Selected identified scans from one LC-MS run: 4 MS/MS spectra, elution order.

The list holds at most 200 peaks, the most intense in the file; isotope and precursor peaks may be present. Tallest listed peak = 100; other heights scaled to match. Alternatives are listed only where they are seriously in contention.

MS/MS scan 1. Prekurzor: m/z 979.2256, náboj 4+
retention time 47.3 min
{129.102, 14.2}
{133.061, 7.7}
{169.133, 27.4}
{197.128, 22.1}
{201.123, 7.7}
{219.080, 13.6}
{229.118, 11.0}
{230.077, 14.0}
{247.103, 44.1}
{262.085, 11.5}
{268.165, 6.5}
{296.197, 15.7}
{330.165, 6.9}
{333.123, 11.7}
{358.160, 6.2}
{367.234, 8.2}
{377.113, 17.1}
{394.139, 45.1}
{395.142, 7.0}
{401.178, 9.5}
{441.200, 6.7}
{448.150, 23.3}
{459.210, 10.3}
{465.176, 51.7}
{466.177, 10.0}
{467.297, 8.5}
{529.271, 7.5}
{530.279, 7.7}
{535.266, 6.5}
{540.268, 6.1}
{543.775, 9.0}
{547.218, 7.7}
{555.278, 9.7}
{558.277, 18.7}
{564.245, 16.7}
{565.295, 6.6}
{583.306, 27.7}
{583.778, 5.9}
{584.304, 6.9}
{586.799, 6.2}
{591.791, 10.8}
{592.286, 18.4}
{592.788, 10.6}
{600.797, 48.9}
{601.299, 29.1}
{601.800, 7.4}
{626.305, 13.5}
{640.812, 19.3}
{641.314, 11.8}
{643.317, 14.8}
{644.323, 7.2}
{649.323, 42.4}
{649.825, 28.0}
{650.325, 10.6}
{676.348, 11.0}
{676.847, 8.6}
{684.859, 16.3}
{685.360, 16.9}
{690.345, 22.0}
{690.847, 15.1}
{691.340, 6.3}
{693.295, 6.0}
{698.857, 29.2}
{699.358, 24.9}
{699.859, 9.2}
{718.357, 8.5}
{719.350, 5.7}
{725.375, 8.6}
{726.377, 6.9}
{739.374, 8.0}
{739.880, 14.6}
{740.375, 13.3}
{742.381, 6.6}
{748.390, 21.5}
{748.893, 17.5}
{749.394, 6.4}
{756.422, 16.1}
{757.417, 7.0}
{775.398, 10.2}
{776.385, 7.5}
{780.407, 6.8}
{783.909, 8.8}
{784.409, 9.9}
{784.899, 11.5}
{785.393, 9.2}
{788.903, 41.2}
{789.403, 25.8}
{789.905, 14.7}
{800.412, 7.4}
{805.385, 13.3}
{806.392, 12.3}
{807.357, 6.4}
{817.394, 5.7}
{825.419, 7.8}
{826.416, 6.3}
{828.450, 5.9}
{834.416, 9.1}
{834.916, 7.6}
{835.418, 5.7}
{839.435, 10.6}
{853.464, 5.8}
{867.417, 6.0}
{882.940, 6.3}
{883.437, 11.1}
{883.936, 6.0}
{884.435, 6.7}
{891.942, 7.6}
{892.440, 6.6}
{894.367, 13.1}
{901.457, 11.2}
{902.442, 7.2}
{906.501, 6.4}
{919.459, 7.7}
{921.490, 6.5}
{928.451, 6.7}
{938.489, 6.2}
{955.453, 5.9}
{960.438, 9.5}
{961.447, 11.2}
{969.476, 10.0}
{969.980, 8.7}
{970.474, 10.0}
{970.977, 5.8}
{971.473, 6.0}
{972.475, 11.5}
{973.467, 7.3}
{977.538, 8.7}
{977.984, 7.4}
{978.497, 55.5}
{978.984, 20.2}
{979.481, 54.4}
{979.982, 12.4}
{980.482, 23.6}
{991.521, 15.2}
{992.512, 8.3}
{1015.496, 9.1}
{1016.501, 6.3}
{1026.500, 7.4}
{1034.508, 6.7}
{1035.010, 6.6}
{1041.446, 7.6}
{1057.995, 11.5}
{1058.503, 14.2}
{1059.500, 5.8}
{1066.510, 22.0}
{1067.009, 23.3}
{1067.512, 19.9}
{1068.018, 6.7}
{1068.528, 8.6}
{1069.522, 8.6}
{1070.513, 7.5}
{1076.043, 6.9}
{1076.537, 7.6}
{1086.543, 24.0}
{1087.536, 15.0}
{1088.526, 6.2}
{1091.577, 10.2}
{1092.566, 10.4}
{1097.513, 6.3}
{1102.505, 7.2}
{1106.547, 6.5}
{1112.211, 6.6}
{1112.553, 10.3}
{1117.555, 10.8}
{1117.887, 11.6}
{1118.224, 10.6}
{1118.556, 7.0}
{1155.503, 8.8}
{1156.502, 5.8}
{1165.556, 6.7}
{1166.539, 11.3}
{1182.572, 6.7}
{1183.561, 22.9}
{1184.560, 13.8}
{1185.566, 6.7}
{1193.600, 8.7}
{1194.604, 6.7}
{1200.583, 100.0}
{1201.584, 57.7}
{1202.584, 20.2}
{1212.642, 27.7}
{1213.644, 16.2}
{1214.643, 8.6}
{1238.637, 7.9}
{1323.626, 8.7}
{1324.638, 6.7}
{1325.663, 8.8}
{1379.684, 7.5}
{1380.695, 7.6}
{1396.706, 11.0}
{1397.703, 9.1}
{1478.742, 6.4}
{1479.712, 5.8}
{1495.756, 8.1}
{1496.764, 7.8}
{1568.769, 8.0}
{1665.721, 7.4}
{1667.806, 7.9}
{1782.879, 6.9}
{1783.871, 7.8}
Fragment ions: b11 = 1200.58 | b11+i = 1201.58 | y4 = 465.18 | b11^2 = 600.80 | y3 = 394.14 | y2 = 247.10 | b12^2 = 649.32 | b13^2 = 698.86 | b11^2+i = 601.30 | b12^2+i = 649.83 | internal PVVATD = 583.31 | internal PV-28 = 169.13 | b13^2+i = 699.36 | b10 = 1086.54 | y4-17 = 448.15 | y20^2+i = 1067.01 | b11-17 = 1183.56 | internal PV = 197.13 | b13-17^2 = 690.35 | y20^2 = 1066.51 | b14^2 = 748.39 | b11+2i = 1202.58 | y20^2+2i = 1067.51 | b12-17^2 = 640.81 | b5 = 558.28 | b11-17^2 = 592.29 | b14^2+i = 748.89 | y3-17 = 377.11 | y5 = 564.25 | internal PVV = 296.20 | b13-17^2+i = 690.85 | b14-17^2 = 739.88 | y20-17^2+i = 1058.50 | y2-17 = 230.08 | b11-17+i = 1184.56 | internal AM(+15.99) = 219.08 | b14-17^2+i = 740.38 | y8 = 894.37 | b12-17^2+i = 641.31 | internal AM(+15.99)N = 333.12 | b32^3+i = 1117.89 | internal M(+15.99)N = 262.09 | y20-17^2 = 1058.00 | b8 = 901.46 | b17-18^2+i = 883.44 | b13 = 1396.71 | b2 = 229.12 | b11-18^2 = 591.79 | b32^3 = 1117.56 | b32^3+2i = 1118.22 | b11-17^2+i = 592.79 | b12^2+2i = 650.33 | b4 = 459.21 | b15-17^2 = 775.40 | y4+i = 466.18 | b15^2+i = 784.41 | y4-64 = 401.18 | b13^2+2i = 699.86 | b13+i = 1397.70 | b9 = 1015.50 | b10^2 = 543.78 | b15^2 = 783.91 | internal PVAAK = 467.30 | internal PVVA = 367.23 | b17+i = 1783.87 | a2 = 201.12 | y1 = 133.06 | y5-17 = 547.22 | a5 = 530.28 | b13-17+i = 1380.70 | b17^2 = 891.94 | b13-17 = 1379.68 | b11^2+2i = 601.80 | y15 = 1665.72 | b7 = 800.41 | b32^3+3i = 1118.56 | y3+i = 395.14 | b17 = 1782.88 | b3 = 330.17 | internal PVVATD+i = 584.30 | y20^2+3i = 1068.02 | b17-18^2+3i = 884.44 | b11-18 = 1182.57 | b4-18 = 441.20 | y20-64^2 = 1034.51 | b11-17+2i = 1185.57 | y20-64^2+i = 1035.01 | b17^2+i = 892.44 | b10-17^2 = 535.27 | internal PVA = 268.17 | b14^2+2i = 749.39 | b14-17 = 1478.74 | b9+i = 1016.50 | b17-18^2 = 882.94 | b5-18 = 540.27 | b17-18^2+2i = 883.94
Best match: LDTEVKNTNANPVVATDPVAAKPDNLANFSNEVAM(+15.99)NN
Estimated probability: 0.99
Bonds covered: 21 of 36; Measured neutral mass: 3912.873 Da; Stretches of unproven order: L1-D2, K6-N7, T16-D17, P18-K22, P23-F29, S30-E32

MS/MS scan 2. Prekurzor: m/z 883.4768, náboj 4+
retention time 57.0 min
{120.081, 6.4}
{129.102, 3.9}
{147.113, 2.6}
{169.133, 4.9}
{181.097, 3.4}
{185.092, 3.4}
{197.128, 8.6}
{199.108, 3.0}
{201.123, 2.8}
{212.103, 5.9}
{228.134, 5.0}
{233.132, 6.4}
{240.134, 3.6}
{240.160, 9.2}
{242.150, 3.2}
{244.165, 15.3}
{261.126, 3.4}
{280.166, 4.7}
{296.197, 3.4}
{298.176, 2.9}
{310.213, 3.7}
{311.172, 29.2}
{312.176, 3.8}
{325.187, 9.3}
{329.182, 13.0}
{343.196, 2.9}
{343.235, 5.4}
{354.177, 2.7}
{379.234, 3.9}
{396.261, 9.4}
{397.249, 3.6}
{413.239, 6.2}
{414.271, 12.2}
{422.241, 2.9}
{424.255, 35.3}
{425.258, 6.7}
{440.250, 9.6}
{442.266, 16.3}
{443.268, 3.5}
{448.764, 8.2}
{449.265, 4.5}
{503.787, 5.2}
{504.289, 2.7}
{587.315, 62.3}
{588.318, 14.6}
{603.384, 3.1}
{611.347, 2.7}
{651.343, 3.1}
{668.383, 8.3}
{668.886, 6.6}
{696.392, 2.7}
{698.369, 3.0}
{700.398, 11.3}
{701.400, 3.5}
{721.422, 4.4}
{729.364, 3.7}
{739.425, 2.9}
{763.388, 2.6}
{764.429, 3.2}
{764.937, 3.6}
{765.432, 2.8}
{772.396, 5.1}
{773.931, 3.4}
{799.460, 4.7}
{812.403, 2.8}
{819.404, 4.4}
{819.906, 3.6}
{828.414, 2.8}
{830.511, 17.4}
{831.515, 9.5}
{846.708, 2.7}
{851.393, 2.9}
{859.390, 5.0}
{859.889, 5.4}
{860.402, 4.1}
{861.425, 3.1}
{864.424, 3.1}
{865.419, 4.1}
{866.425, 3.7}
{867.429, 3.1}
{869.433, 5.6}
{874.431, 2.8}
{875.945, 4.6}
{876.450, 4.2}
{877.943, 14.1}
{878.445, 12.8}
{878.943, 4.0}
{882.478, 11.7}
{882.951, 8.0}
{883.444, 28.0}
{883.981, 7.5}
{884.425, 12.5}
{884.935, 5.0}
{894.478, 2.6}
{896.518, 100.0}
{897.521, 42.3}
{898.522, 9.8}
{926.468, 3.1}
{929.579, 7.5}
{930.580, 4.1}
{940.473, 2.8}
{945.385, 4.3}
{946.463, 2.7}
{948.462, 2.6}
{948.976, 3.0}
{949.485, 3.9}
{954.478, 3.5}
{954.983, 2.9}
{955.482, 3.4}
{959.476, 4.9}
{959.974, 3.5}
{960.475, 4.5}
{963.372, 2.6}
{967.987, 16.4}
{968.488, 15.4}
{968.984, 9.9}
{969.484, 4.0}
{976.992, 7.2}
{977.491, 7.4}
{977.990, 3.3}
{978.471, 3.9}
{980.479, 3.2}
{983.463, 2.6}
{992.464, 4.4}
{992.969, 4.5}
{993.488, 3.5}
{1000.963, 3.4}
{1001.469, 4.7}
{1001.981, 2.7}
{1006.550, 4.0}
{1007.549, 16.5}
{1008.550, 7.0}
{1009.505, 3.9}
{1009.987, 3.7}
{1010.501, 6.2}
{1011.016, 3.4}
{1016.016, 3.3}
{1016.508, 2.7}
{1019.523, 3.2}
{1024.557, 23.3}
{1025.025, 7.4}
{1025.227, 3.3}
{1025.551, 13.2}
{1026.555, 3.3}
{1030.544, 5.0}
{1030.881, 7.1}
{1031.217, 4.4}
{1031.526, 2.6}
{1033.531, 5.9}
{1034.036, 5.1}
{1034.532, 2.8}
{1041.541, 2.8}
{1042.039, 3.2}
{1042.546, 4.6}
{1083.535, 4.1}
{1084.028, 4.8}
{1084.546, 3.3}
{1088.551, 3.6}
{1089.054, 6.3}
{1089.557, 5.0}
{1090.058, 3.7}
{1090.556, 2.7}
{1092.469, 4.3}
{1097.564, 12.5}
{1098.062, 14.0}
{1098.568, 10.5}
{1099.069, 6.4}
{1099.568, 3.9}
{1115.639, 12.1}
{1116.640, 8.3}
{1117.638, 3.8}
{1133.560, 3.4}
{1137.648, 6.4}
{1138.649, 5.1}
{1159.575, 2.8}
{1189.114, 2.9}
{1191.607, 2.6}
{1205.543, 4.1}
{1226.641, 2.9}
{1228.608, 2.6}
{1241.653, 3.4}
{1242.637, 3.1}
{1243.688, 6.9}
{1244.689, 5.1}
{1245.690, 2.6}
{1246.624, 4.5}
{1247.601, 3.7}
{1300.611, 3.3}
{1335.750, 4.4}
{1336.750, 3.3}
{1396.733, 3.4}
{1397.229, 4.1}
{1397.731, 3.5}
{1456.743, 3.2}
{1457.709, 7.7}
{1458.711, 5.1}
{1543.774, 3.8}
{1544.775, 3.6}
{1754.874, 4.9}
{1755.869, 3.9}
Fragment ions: y10 = 896.52 | y7 = 587.32 | y10+i = 897.52 | b5-18 = 424.26 | b4-18 = 311.17 | y11-17 = 1007.55 | b5 = 442.27 | y7+i = 588.32 | b4 = 329.18 | a5 = 414.27 | y8 = 700.40 | y10+2i = 898.52 | y10-17^2 = 440.25 | internal IPN = 325.19 | internal PV = 197.13 | y14^2 = 668.38 | y10^2 = 448.76 | y31^3+i = 1030.88 | y11-17+i = 1008.55 | b5-18+i = 425.26 | y14^2+i = 668.89 | y12 = 1137.65 | internal PN = 212.10 | y11-18^2 = 503.79 | y12+i = 1138.65 | y31^3 = 1030.54 | b3 = 228.13 | internal PV-28 = 169.13 | internal IPS-18 = 280.17 | y9 = 799.46 | b21^2+2i = 1042.55 | y10^2+i = 449.27 | y14 = 1335.75 | y31^3+2i = 1031.22 | b8-18 = 721.42 | y28^2+i = 1397.23 | y11-18 = 1006.55 | y1-18 = 129.10 | b4-18+i = 312.18 | internal PVI = 310.21 | y16-18^2 = 764.94 | y8+i = 701.40 | b5+i = 443.27 | y28^2+2i = 1397.73 | internal PS = 185.09 | y28^2 = 1396.73 | y16^2 = 773.93 | internal PT-18 = 181.10 | y14+i = 1336.75 | b21^2+i = 1042.04 | internal LQ = 242.15 | internal PNPTLQ = 651.34 | internal PT = 199.11 | internal IPS = 298.18 | internal IPNP = 422.24 | b24-17^2 = 1189.11 | internal TLQ = 343.20 | b8 = 739.43 | b21^2 = 1041.54 | y16-18^2+i = 765.43 | internal VT = 201.12 | internal PGGAA = 354.18 | y11-18^2+i = 504.29 | y13-17^2 = 611.35 | y1 = 147.11
Best match: AGVTIPSIPNPIANHTVTNSPNPTLQPVIPGGAASK
Estimated probability: 0.90
Bonds covered: 13 of 35; Measured neutral mass: 3529.878 Da; Stretches of unproven order: A1-V3, P6-I8, P9-S20, P23-T24, L25-Q26, P30-S35

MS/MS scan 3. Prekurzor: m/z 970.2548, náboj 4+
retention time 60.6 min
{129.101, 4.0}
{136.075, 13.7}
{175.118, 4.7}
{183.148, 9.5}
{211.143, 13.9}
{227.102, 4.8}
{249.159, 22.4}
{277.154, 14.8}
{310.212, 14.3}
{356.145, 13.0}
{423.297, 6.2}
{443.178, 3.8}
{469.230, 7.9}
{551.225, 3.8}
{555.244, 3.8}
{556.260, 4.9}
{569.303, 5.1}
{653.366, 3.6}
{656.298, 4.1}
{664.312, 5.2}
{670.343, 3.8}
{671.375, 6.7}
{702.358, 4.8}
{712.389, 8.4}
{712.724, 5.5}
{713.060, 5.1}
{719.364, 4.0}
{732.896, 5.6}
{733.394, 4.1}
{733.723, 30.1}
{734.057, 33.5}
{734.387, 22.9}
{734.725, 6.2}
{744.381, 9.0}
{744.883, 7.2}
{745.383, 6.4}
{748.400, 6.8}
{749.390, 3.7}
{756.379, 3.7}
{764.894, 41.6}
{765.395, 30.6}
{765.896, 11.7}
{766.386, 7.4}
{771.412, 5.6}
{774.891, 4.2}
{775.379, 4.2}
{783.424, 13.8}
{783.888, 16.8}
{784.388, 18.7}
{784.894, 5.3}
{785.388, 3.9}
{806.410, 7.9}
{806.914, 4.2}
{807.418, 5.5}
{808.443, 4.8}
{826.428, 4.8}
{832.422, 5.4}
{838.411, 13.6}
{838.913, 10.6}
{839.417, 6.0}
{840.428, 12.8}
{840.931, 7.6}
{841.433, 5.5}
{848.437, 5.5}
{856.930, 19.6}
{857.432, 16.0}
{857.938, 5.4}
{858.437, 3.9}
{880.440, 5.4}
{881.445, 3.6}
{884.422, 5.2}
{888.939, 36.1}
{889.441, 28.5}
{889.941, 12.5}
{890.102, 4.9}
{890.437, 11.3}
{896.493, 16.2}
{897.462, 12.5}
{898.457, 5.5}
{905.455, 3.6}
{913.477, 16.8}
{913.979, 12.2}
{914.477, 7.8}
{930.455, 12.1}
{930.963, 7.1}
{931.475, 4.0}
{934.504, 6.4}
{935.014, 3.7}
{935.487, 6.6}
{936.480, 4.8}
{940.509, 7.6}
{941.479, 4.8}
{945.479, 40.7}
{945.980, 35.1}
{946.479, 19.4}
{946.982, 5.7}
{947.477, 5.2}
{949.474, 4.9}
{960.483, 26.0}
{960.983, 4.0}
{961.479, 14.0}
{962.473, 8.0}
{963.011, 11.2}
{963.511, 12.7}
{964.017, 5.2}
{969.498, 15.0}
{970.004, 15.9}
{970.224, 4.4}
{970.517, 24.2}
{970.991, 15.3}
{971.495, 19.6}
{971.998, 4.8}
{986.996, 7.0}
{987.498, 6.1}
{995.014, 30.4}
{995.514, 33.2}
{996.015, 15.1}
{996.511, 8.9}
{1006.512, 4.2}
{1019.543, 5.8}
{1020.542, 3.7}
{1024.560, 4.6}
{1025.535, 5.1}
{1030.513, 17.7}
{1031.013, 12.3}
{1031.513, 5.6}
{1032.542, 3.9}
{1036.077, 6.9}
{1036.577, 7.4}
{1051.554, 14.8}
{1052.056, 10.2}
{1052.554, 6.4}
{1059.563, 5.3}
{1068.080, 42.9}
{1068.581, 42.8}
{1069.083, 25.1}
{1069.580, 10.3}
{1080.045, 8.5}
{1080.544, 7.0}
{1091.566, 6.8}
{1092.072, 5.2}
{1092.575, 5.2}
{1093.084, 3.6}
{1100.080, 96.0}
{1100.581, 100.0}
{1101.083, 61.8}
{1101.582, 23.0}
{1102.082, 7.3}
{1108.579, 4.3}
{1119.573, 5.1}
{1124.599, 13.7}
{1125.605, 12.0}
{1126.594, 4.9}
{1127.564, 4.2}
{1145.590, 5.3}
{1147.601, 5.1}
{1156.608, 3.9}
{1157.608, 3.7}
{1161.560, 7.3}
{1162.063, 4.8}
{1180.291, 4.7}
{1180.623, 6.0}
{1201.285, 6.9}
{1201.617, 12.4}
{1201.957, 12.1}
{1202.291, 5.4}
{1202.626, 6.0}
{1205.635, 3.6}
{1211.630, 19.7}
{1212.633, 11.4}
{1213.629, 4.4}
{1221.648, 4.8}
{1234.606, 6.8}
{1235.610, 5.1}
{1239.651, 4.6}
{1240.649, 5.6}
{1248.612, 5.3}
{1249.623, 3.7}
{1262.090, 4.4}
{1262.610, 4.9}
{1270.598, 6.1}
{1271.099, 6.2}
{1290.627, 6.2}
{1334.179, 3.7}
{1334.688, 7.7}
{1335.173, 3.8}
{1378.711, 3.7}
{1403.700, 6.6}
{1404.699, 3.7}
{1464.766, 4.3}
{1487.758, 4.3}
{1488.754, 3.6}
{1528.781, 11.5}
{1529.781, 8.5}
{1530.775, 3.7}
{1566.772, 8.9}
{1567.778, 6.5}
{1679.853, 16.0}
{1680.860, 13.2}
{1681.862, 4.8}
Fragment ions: y20^2+i = 1100.58 | y20^2 = 1100.08 | y20^2+2i = 1101.08 | y20-64^2 = 1068.08 | y20-64^2+i = 1068.58 | y14^2 = 764.89 | y17^2 = 945.48 | y16^2 = 888.94 | y17^2+i = 945.98 | y20^3+i = 734.06 | y14^2+i = 765.40 | y20^3 = 733.72 | y16^2+i = 889.44 | y8 = 960.48 | y20-64^2+2i = 1069.08 | y20^2+3i = 1101.58 | y20^3+2i = 734.39 | a2 = 249.16 | b10 = 1211.63 | y16-64^2 = 856.93 | y17^2+2i = 946.48 | b13^2+i = 784.39 | b13^2 = 783.89 | y17-64^2 = 913.48 | y16-64^2+i = 857.43 | b14 = 1679.85 | b2 = 277.15 | internal PLV = 310.21 | y8+i = 961.48 | internal LP = 211.14 | imm(Y) = 136.08 | b9 = 1124.60 | y15^2 = 838.41 | b14+i = 1680.86 | internal PEE = 356.15 | b14^2 = 840.43 | y16^2+2i = 889.94 | y32^3+i = 1201.62 | y17-64^2+i = 913.98 | y32^3+2i = 1201.96 | b9+i = 1125.61 | y14^2+2i = 765.90 | y14 = 1528.78 | b10+i = 1212.63 | y16^2+3i = 890.44 | y15^2+i = 838.91 | y20-64^2+3i = 1069.58 | internal LP-28 = 183.15 | b13 = 1566.77 | y14+i = 1529.78 | internal PEEL = 469.23 | y15-64^2 = 806.41 | y17-64^2+2i = 914.48 | y24^2+i = 1334.69 | b14^2+i = 840.93 | y32^3 = 1201.29 | y20-17^2 = 1091.57 | y6 = 748.40 | internal PLVITM(+15.99) = 671.38 | b13+i = 1567.78 | y20^3+3i = 734.73 | internal LPLV = 423.30 | y15^2+2i = 839.42 | y17^2+3i = 946.98 | y21^3 = 771.41 | y14-64^2 = 732.90 | y15-64^2+2i = 807.42 | b14^2+2i = 841.43 | y16-64^2+2i = 857.94 | y32^3+3i = 1202.29 | b15-17^2 = 880.44 | y10 = 1145.59 | b13^2+2i = 784.89 | y20-17^2+i = 1092.07 | y20-17^2+2i = 1092.58 | y21-18^2 = 1147.60 | internal PATNGK = 569.30 | b8 = 1025.54 | b14+2i = 1681.86 | internal PE = 227.10 | y1 = 175.12 | b10+2i = 1213.63 | y30^3 = 1108.58 | y15-64^2+i = 806.91 | b13-17^2 = 775.38 | b13-18^2 = 774.89 | b5 = 656.30 | y14-64^2+i = 733.39 | b12^2 = 719.36 | y21^2 = 1156.61 | y16-64^2+3i = 858.44 | b4 = 555.24 | internal SPEE = 443.18 | y14+2i = 1530.78 | y14-17^2 = 756.38 | y24^2 = 1334.18 | y20-17^2+3i = 1093.08
Best match: YLYDTQLKVSPEELPLVITM(+15.99)PATNGKPDM(+15.99)AILER
Estimated probability: 0.99
Bonds covered: 17 of 33; Measured neutral mass: 3876.990 Da; Stretches of unproven order: Y1-L2, Y3-D4, Q6-K8, P11-E12, P15-V17, P21-N24, G25-K26, P27-D28, M29-E33

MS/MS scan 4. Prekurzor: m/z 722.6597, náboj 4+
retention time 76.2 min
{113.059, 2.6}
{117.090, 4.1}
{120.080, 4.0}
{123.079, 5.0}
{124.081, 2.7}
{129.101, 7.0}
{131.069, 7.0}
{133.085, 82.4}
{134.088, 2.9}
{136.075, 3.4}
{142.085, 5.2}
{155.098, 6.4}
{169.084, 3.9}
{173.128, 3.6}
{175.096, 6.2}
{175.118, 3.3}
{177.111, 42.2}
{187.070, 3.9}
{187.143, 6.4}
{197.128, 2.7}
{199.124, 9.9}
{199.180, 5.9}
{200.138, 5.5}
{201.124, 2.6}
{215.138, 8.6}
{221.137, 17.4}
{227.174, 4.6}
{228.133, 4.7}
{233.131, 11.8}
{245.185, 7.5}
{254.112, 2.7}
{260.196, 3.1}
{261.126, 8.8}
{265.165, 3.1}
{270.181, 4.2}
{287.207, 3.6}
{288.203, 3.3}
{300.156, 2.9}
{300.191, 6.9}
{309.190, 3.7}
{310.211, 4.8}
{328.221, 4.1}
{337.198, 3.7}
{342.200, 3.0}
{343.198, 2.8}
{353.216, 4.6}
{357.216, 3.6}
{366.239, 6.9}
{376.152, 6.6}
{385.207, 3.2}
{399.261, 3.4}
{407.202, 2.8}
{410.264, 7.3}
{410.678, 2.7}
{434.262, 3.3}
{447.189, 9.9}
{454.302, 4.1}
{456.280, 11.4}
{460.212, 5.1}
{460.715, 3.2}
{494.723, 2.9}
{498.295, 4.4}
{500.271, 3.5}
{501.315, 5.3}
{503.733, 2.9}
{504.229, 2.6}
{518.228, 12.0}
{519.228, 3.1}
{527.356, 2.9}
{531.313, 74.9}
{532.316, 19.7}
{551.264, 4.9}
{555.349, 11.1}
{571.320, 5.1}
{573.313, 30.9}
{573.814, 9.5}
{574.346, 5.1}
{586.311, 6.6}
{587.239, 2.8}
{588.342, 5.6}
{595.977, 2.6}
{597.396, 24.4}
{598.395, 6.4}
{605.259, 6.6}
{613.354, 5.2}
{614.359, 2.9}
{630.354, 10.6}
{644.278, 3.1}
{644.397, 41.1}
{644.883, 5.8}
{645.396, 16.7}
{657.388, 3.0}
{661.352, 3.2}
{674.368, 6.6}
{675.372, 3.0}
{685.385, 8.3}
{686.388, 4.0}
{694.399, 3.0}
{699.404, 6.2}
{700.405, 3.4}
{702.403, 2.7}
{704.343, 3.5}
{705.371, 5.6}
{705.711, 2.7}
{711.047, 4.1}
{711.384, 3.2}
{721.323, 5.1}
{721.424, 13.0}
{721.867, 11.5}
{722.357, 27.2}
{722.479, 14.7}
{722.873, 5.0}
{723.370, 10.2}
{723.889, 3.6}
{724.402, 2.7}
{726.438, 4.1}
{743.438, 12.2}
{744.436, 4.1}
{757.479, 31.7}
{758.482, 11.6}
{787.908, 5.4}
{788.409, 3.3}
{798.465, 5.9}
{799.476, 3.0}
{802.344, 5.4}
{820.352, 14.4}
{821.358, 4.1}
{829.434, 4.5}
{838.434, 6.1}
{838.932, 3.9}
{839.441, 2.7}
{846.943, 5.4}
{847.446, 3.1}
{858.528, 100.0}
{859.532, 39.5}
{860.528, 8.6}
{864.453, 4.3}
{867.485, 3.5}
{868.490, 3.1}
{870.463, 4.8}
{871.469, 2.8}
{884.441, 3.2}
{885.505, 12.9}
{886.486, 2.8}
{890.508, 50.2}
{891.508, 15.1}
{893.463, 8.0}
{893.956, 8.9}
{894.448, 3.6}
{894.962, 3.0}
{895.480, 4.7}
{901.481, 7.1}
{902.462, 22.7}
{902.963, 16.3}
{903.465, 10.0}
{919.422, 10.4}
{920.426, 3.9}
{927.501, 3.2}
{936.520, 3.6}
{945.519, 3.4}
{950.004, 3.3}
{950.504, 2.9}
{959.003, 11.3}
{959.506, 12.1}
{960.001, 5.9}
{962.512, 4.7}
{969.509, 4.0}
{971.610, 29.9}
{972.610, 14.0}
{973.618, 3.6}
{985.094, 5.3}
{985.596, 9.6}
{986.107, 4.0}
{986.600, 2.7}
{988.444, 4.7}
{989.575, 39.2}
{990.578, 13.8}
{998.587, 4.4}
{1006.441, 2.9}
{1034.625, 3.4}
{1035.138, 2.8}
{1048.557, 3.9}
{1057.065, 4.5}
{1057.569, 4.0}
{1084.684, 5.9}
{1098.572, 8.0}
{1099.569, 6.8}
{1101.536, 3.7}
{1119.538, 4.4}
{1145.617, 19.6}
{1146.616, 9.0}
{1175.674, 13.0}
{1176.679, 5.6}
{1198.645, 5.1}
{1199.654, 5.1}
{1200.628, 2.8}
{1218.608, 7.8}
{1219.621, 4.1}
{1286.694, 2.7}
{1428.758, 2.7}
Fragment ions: y8 = 858.53 | y5 = 531.31 | y6 = 644.40 | y8+i = 859.53 | y7 = 757.48 | y9 = 971.61 | b17^2 = 902.46 | y5+i = 532.32 | y6+i = 645.40 | b17^2+i = 902.96 | b8 = 820.35 | y9+i = 972.61 | b18^2+i = 959.51 | b5 = 518.23 | a2 = 233.13 | y7+i = 758.48 | internal VKLD = 456.28 | b18^2 = 959.00 | b9 = 919.42 | b17^2+2i = 903.47 | b4 = 447.19 | y18^2+i = 985.60 | b2 = 261.13 | y8+2i = 860.53 | b17-18^2 = 893.46 | b12 = 1218.61 | y1-18 = 129.10 | internal VSI = 300.19 | b3 = 376.15 | b6 = 605.26 | b16^2 = 838.43 | b18^2+2i = 960.00 | y10 = 1084.68 | b8-18 = 802.34 | b15^2 = 787.91 | y18^2 = 985.09 | internal LIT-18 = 310.21 | b10-18 = 988.44 | b20-18^2 = 1057.07 | b16-18^2 = 829.43 | b11 = 1119.54 | b8+i = 821.36 | b12+i = 1219.62 | internal LIT = 328.22 | y18^2+2i = 986.11 | b20-18^2+i = 1057.57 | b16^2+i = 838.93 | b9+i = 920.43 | b11-18 = 1101.54 | internal KLD = 357.22 | y9+2i = 973.62 | internal VSIV = 399.26 | y19^2 = 1034.63 | b15^2+i = 788.41 | y4 = 434.26 | b18-18^2 = 950.00 | internal LPSS = 385.21 | b5+i = 519.23 | y2 = 260.20 | b18-18^2+i = 950.50 | b10 = 1006.44 | internal LDA = 300.16 | internal TQL = 343.20 | y18^2+3i = 986.60 | b2-64 = 197.13 | b16^2+2i = 839.44
Best match: M(+15.99)LDAASSQVSIVKLDTQLITLLPSSLK
Estimated probability: 0.99
Bonds covered: 20 of 26; Measured neutral mass: 2886.610 Da; Stretches of unproven order: M1-L2, S7-Q8, K13-D15, L26-K27

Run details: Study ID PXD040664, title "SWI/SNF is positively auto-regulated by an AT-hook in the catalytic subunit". The analysed material came from Saccharomyces cerevisiae. Enzymatic digestion was performed using trypsin. Acquisition: HCD on LTQ Orbitrap Elite.